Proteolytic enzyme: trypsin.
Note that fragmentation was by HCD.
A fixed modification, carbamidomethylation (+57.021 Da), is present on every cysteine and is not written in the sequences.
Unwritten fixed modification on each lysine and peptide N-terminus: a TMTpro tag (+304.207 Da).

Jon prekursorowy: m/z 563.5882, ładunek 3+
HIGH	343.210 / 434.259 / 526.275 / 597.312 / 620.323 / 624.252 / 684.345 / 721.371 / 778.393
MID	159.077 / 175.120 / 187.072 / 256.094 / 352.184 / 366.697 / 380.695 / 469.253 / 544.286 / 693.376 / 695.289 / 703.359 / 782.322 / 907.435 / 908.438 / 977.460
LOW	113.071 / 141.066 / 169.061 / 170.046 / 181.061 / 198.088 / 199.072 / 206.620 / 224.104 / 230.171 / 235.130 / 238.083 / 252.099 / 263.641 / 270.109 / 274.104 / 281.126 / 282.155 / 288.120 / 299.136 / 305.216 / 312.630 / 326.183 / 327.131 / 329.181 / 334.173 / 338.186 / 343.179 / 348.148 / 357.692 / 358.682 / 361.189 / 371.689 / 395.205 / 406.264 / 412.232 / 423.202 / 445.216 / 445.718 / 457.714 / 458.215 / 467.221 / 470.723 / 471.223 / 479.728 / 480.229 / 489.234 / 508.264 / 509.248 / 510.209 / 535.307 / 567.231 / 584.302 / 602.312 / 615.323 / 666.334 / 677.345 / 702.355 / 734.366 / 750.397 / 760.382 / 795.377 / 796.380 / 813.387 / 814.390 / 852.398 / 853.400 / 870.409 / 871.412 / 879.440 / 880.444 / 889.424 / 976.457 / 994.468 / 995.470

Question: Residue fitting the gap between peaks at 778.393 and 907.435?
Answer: The residue mass of glutamate (E) is 129.043, which matches the gap of 129.042.

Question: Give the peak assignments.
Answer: y1 = 175.120; y3 = 343.210; y4 = 510.209; y5 = 567.231; y6 = 624.252; y6^2+ = 312.630; y7 = 695.289; y7^2+ = 348.148; y8 = 782.322; b1 = 434.259; b3 = 620.323; b4 = 721.371; b5 = 778.393; b6 = 907.435; b7 = 994.468; y3-NH3 = 326.183; y4-H3PO4 = 412.232; y4-H3PO4^2+ = 206.620; y5-H3PO4 = 469.253; y5-H3PO4^2+ = 235.130; y6-H3PO4 = 526.275; y6-H3PO4^2+ = 263.641; y7-H3PO4 = 597.312; y8-H3PO4 = 684.345; y9-H3PO4 = 813.387; y10-H3PO4 = 870.409; b3-H2O = 602.312; b4-H2O = 703.359; b5-H2O = 760.382; b6-H2O = 889.424; b7-H2O = 976.457; a1 = 406.264; a2 = 535.307; a4 = 693.376; a5 = 750.397; a6 = 879.440; GT-H2O internal = 141.066; GT internal = 159.077; EG-H2O internal = 169.061; EG internal = 187.072; GES-H2O internal = 256.094; EGT-H2O internal = 270.109; GES internal = 274.104; EGT internal = 288.120; cleaved tag = 305.216; b6 iso1 = 908.438

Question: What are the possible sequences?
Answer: EEGTGESAGGS[+79.9663]PAR, 0.99

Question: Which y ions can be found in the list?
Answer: y1, y3, y4, y5, y6, y7 and y8.

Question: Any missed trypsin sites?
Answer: Missed cleavages: none.

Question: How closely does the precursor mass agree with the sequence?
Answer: The computed m/z is 563.5864; the error is therefore +3.1 ppm.

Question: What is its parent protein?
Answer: Syntaphilin (Snph, Q80U23), residues 194 to 207.